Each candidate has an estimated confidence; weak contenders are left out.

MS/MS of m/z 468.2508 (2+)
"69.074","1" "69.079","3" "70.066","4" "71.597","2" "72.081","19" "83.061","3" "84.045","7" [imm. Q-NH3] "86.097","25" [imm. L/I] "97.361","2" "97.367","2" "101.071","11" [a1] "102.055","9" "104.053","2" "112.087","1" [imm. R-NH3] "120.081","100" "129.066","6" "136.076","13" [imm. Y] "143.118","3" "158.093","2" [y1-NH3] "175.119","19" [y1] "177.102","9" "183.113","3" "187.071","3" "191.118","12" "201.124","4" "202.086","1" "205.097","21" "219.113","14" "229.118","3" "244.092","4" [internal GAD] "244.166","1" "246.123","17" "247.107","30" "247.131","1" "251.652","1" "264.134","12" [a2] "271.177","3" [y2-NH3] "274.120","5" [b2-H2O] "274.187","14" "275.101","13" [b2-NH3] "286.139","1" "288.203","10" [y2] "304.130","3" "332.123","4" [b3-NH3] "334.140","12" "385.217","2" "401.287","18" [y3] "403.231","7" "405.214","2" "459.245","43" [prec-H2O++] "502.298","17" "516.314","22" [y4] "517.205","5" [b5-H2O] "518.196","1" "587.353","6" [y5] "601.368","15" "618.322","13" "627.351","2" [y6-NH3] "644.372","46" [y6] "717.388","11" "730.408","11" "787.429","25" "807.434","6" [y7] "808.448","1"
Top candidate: QYGADILR
Reliability: 99%
Alternative assignments: nothing close
Mods: none
Formula: C41H66N12O13
Precursor error: -0.2 ppm
Order not shown by the fragments: none
Apparently also in the isolation window: FGEVVEVR/2 at m/z 467.75, with b2 205.097, y2 274.187, b3 334.140, y3 403.231, y4 502.298, y5 601.368, y6 730.408, y7 787.429

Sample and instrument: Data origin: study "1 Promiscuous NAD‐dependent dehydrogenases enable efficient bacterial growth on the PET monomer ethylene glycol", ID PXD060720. Sampled organism(s): Paracoccus denitrificans SD1. Sample conditions: material: cells. The protein sample was treated with trypsin for digestion. The spectra come from Orbitrap Exploris 480, and fragmentation was by HCD.